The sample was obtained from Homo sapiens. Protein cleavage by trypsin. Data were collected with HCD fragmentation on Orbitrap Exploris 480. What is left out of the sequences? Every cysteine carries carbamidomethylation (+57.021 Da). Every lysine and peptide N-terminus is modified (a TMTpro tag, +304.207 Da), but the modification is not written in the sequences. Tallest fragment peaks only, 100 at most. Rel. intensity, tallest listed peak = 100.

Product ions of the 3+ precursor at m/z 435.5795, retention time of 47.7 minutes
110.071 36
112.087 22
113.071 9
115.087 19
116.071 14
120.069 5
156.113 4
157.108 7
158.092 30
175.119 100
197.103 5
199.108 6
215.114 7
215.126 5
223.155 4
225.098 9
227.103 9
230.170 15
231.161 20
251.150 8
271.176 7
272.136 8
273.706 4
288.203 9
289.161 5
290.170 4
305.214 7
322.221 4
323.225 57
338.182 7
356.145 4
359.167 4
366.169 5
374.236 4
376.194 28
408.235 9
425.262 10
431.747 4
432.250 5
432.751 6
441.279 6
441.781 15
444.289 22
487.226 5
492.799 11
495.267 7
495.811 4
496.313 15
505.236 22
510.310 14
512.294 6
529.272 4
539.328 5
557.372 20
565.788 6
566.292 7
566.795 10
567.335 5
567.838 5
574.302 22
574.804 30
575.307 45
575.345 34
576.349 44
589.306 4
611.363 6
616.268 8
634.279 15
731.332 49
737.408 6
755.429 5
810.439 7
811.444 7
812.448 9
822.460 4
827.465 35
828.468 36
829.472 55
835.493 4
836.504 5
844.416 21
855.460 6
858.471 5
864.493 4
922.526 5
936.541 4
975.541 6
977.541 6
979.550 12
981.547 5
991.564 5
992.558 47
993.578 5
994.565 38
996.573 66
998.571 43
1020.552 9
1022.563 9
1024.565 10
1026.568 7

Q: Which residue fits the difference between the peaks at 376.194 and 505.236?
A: The separation is 129.042, consistent with glutamate (E) at residue mass 129.043.

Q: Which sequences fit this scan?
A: RLPEESGGR
Confidence: 0.99

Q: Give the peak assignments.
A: y1 at 175.119; y7 at 731.332; y1-NH3 at 158.092; y4 at 376.194; immonium R-NH3 at 112.087; y5 at 505.236; y8 at 844.416; b1^2 at 231.161; b2-NH3 at 557.372; y6 at 634.279; y6-H2O at 616.268; y3-NH3 at 272.136; y1-H2O at 157.108; whole tag at 305.214; y2-NH3 at 215.114; y7^2 at 366.169; y5-H2O at 487.226; y3 at 289.161; y4-NH3 at 359.167; int(PEE) at 356.145

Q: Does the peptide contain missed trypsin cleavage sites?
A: 1 missed: after R1.

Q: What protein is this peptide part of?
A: RNA-binding protein 15 (RBM15, Q96T37), residues 643 to 651.